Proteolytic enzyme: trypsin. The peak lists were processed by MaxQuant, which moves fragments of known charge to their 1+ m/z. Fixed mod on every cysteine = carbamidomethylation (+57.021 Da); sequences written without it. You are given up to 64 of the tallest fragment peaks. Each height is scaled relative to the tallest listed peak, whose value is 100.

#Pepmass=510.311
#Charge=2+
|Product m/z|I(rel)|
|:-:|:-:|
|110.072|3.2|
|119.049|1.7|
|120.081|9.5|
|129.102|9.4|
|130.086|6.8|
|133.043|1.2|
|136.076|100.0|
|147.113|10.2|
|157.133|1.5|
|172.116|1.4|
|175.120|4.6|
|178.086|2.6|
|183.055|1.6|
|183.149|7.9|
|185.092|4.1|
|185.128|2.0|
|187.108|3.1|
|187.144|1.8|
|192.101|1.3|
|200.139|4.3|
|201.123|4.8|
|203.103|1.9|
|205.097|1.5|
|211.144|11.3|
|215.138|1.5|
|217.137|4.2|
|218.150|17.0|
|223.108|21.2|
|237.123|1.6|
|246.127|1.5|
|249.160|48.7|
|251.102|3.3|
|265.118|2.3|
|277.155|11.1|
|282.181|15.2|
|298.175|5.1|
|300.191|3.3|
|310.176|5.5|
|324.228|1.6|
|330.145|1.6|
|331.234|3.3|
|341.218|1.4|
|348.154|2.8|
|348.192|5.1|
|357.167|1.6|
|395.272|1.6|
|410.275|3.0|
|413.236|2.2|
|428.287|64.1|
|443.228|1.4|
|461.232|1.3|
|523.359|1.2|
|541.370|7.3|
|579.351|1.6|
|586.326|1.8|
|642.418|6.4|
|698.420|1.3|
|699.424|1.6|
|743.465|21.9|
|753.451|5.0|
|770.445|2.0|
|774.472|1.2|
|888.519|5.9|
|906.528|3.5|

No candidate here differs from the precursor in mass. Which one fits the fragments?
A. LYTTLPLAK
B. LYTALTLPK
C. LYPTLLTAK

A fits best.

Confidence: 0.99
Assignments:
ion	m/z
y1+	147.113
y2+	218.150
y3+	331.234
y4+	428.287
y5+	541.370
y6+	642.418
y7+	743.465
y8+	906.528
b2+	277.155
y1-H2O+	129.102
y1-NH3+	130.086
y2-H2O+	200.139
y2-NH3+	201.123
y4-H2O+	410.275
y8-H2O+	888.519
a2+	249.160
LA-CO internal	157.133
LP-CO internal	183.149
TT-H2O internal	185.092
LA internal	185.128
TL-CO internal	187.144
TT internal	203.103
LP internal	211.144
TL internal	215.138
YT-CO internal	237.123
YT internal	265.118
PLA internal	282.181
LPL internal	324.228
TTLP internal	413.236
imm Y	136.076